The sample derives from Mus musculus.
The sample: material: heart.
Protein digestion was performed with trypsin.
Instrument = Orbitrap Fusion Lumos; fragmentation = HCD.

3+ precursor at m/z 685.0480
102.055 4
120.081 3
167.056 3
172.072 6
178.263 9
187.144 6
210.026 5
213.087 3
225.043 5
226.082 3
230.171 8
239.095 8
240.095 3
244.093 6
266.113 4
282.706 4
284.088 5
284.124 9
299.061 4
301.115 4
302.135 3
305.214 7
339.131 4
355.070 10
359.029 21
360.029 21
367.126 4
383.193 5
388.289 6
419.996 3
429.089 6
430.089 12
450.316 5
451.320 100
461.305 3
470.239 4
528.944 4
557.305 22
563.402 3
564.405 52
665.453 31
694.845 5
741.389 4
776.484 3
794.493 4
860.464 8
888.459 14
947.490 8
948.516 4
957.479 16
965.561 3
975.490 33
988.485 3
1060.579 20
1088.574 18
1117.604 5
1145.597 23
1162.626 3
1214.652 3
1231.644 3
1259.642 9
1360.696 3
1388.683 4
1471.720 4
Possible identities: {"[Acetyl]-ASTVRPSFSLGNETLK[TMTpro]": "99%"}
Modified residues: acetylation on the N-terminus and a TMTpro tag on K16 | Theoretical neutral mass: 2052.1176 Da | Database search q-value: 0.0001 | From protein: Xaa-Pro dipeptidase (Pepd, Q11136) | Location: 2-17 | Species: Mus musculus | Order not fixed by the main ion series: A1-T3, V4-R5, P6-S7
Assignments: 102.055 [immonium E] | 120.081 [immonium F] | 172.072 [internal GN] | 226.082 [internal NE-H2O] | 244.093 [internal NE] | 282.706 [y2(2+)] | 284.124 [b3-H2O] | 301.115 [internal GNE] | 302.135 [b3] | 305.214 [intact tag] | 383.193 [b4-H2O] | 451.320 [y1] | 557.305 [b5] | 564.405 [y2] | 665.453 [y3] | 694.845 [b13(2+)] | 741.389 [b7] | 776.484 [y4-H2O] | 794.493 [y4] | 860.464 [a8] | 888.459 [b8] | 947.490 [a9] | 957.479 [b9-H2O] | 965.561 [y6] | 975.490 [b9] | 1060.579 [a10] | 1088.574 [b10] | 1117.604 [a11] | 1145.597 [b11] | 1231.644 [a12] | 1259.642 [b12] | 1388.683 [b13] | 1471.720 [b14-H2O]